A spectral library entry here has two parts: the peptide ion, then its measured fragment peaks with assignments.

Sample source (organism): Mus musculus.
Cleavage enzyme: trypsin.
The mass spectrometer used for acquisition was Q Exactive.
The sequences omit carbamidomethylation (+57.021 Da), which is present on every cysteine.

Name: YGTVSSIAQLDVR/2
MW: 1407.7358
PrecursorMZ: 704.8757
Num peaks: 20
133.783 108
136.076 306 immonium Y
147.113 114
155.118 128
159.076 108 internal GT
175.119 137 y1
183.055 284
208.787 130
221.092 137 b2
274.187 700 y2
276.134 154
304.129 172 b3-H2O
322.139 219 b3
613.626 175
701.390 464 y6
796.426 244
901.513 244 y8
988.545 999 y9
1087.610 258 y10
1239.581 206
Assignment confidence: 0.99

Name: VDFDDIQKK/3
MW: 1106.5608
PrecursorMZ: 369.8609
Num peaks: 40
169.098 92
175.087 142
187.108 76 a2
208.666 73
217.098 123
235.108 999
239.151 160
240.135 128
263.103 151
275.208 198 y2
285.010 298
288.228 145
355.071 242
376.950 78
377.201 81
378.131 105 internal DFD
385.256 75 y3-H2O
386.240 107 y3-NH3
403.267 97 y3
416.324 105
435.963 95
436.214 111
447.241 75 y7(2+)
475.594 473
483.288 77
498.958 76
502.265 236
514.292 73
516.352 163 y4
521.271 163
521.941 85
542.307 80
594.820 101
631.379 183 y5
697.667 389
712.888 283
746.407 527 y6
750.003 184
781.403 92
784.380 134
Assignment confidence: 0.99

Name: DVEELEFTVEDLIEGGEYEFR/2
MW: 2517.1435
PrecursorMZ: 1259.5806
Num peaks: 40
136.076 115 immonium Y
175.119 206 y1
187.108 294 a2
201.123 104 internal TV
215.103 240 b2
221.190 106
229.118 125 internal VE
231.112 101
243.134 170 internal EL
259.093 314 internal EE
270.181 113
322.187 405 y2
344.145 245 b3
354.166 114 internal EEL-H2O
358.160 156 internal VEE
372.176 289 internal EEL
451.229 157 y3
473.188 488 b4
558.278 106 a5
586.273 296 b5
614.292 285 y4
715.313 193 b6
743.334 128 y5
800.356 261 y6
857.378 999 y7
945.418 150 b8-H2O
986.419 799 y8
1044.485 135 b9-H2O
1099.505 547 y9
1212.587 469 y10
1327.615 547 y11
1391.735 118
1438.645 197 y12-H2O
1456.660 778 y12
1555.729 343 y13
1656.776 512 y14
1786.835 114
1803.832 307 y15
1804.835 386 y15 M+1
1932.890 135 y16
Assignment confidence: 0.99